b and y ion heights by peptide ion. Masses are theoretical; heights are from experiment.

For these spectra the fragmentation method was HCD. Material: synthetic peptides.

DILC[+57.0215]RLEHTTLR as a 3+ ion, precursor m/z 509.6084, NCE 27
175.119/21 <y1>
229.118/133 <b2>
288.203/3 <y2>
314.182/68 <y5^2>
329.671/4 <b5^2>
342.202/13 <b3>
378.704/4 <y6^2>
389.251/43 <y3>
450.734/10 <b7^2>
490.298/135 <y4>
513.296/42 <y8^2>
519.263/76 <b8^2>
569.787/22 <b9^2>
593.311/293 <y9^2>
620.311/7 <b10^2>
627.357/73 <y5>
649.854/1000 <y10^2>
658.334/18 <b5>
676.853/8 <b11^2>
706.396/3 <y11^2>
756.400/15 <y6>
771.418/12 <b6>
869.484/6 <y7>
900.461/75 <b7>

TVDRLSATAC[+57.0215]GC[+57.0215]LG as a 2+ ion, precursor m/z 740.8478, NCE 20
189.123/329 <y2>
201.123/108 <b2>
349.154/211 <y3>
406.175/268 <y4>
538.264/96 <b10^2>
566.206/618 <y5>
566.774/127 <b11^2>
585.336/229 <b5>
637.243/357 <y6>
640.790/73 <y12^2>
646.790/1000 <b12^2>
672.367/264 <b6>
703.332/651 <b13^2>
738.291/270 <y7>
743.405/529 <b7>
809.328/189 <y8>
844.452/597 <b8>
896.360/133 <y9>
915.489/756 <b9>
1075.520/621 <b10>
1132.542/174 <b11>
1280.572/96 <y12>
1292.572/464 <b12>

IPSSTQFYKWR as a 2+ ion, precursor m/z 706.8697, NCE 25
175.119/30 <y1>
211.144/46 <b2>
298.176/18 <b3>
361.198/34 <y2>
385.208/12 <b4>
486.256/8 <b5>
489.293/26 <y3>
514.769/6 <y7^2>
558.285/34 <y8^2>
601.801/88 <y9^2>
614.314/17 <b6>
650.328/1000 <y10^2>
652.357/37 <y4>
761.383/11 <b7>
799.425/44 <y5>
924.446/10 <b8>
927.484/39 <y6>
1028.531/31 <y7>
1052.541/16 <b9>
1115.563/34 <y8>
1202.595/114 <y9>
1238.620/14 <b10>
1299.648/32 <y10>

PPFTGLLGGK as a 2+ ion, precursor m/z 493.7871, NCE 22
147.113/68 <y1>
195.113/61 <b2>
204.134/40 <y2>
261.156/121 <y3>
342.181/32 <b3>
374.240/23 <y4>
396.734/30 <y8^2>
443.229/28 <b4>
445.261/1000 <y9^2>
544.345/47 <y6>
613.334/38 <b6>
645.393/60 <y7>
726.419/54 <b7>
783.440/22 <b8>
792.461/98 <y8>
840.461/37 <b9>
889.514/300 <y9>

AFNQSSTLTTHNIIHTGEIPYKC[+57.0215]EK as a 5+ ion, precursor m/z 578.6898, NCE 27
147.113/113 <y1>
219.113/424 <b2>
333.156/105 <b3>
412.702/302 <y6^2>
436.186/71 <y3>
454.555/70 <y11^3>
469.244/144 <y7^2>
562.276/75 <y9^2>
564.281/139 <y4>
612.800/214 <y10^2>
613.645/168 <y15^3>
647.328/299 <y16^3>
681.011/439 <y17^3>
681.330/809 <y11^2>
708.349/123 <b13^2>
718.705/203 <y18^3>
737.872/148 <y12^2>
776.054/110 <b21^3>
781.398/275 <y20^3>
810.409/1000 <y21^3>
824.397/294 <y6>
851.435/133 <y14^2>
1021.012/80 <y17^2>

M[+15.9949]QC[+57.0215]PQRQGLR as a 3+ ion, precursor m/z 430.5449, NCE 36
175.119/226 <y1>
276.101/52 <b2>
288.203/10 <y2>
315.196/90 <y5^2>
345.224/116 <y3>
379.225/94 <y6^2>
427.751/1000 <y7^2>
436.132/12 <b3>
473.283/118 <y4>
507.767/478 <y8^2>
571.796/126 <y9^2>

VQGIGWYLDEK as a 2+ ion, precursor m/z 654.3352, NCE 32
147.113/113 <y1>
228.134/912 <b2>
276.155/335 <y2>
285.156/793 <b3>
334.169/8 <y5^2>
391.182/369 <y3>
398.240/41 <b4>
427.208/6 <y6^2>
455.261/8 <b5>
455.719/4 <y7^2>
504.266/409 <y4>
512.261/11 <y8^2>
604.801/27 <y10^2>
641.341/9 <b6>
667.330/508 <y5>
804.404/10 <b7>
853.409/162 <y6>
910.430/766 <y7>
1023.515/111 <y8>
1080.536/1000 <y9>
1208.595/20 <y10>